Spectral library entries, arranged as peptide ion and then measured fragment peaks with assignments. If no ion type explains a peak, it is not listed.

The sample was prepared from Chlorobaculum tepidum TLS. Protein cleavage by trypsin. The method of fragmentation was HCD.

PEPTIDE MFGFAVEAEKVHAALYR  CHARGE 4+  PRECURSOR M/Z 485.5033
201.087=14 = int. EA
205.097=54 = int. FG
229.117=17 = int. VE
251.121=80 = a2
276.134=47 = int. GFA
300.155=15 = int. AVE
321.155=10 = y2-NH3
336.138=16 = b3
338.181=8 = y2
339.203=11 = int. EKV-H2O
352.166=21 = int. FGF
357.213=11 = int. EKV
365.703=20 = y6^2
479.284=15 = y8^2
522.303=26 = y4
543.805=15 = y9^2
579.325=48 = y10^2
593.341=48 = y5
634.839=25 = y11-H2O^2
643.846=57 = y11^2
693.381=36 = y12^2
728.897=39 = y13^2
730.399=100 = y6
829.467=66 = y7
957.564=23 = y8
1086.609=17 = y9
1157.650=14 = y10
1158.652=15 = y10+i
Estimated confidence: secure, 99%

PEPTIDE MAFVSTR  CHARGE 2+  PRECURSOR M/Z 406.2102
187.108=2 = int. VS
189.087=6 = int. ST
191.118=9 = int. AF-CO
203.085=34 = b2
219.113=9 = int. AF
219.149=22 = int. FV-CO
247.144=7 = int. FV
259.140=13 = y2-NH3
276.167=7 = y2
318.182=2 = int. AFV
334.176=2 = int. FVS
345.188=2 = y3-H2O
346.172=18 = y3-NH3
350.153=7 = b3
363.199=53 = y3
444.258=4 = y4-H2O
445.241=4 = y4-NH3
462.267=59 = y4
591.325=4 = y5-H2O
592.311=4 = y5-NH3
609.335=100 = y5
662.361=2 = y6-H2O
680.372=79 = y6
Estimated confidence: secure, 99%

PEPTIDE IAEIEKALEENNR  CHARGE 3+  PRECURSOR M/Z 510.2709
185.128=29 = b2
201.087=30 = int. AE
215.139=28 = int. EI-CO
240.134=39 = int. EK-H2O
243.134=15 = int. EI
258.145=10 = int. EK
314.171=19 = b3
403.206=14 = y3
487.256=20 = y8^2
532.248=24 = y4
608.320=13 = y10^2
661.289=33 = y5
663.833=9 = y11-H2O^2
664.337=11 = y11-H2O^2+i
672.840=11 = y11^2
708.359=29 = y12^2
774.373=50 = y6
845.411=100 = y7
973.507=33 = y8
1102.545=21 = y9
Estimated confidence: secure, 99%

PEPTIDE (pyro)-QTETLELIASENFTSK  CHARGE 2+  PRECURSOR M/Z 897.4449
185.092=9 = a2
187.144=14 = int. TL-CO
195.076=6 = b2-H2O
199.180=6 = int. LI-CO
213.087=33 = b2
215.139=22 = int. TL
217.081=6 = int. SE
227.176=6 = int. LI
231.097=10 = int. TE
234.144=18 = y2
243.134=28 = int. LE
331.125=8 = int. SEN
335.192=22 = y3
342.130=11 = b3
344.181=10 = int. ETL
356.218=9 = int. LEL
415.182=11 = a4
425.166=100 = b4-H2O
443.177=67 = b4
473.227=6 = int. ETLE
482.261=13 = y4
528.269=7 = a5
538.251=79 = b5-H2O
556.261=44 = b5
596.304=23 = y5
667.292=9 = b6-H2O
685.303=49 = b6
725.344=10 = y6
798.389=9 = b7
812.378=36 = y7
883.416=64 = y8
996.499=34 = y9
1109.582=31 = y10
1238.625=23 = y11
Estimated confidence: secure, 99%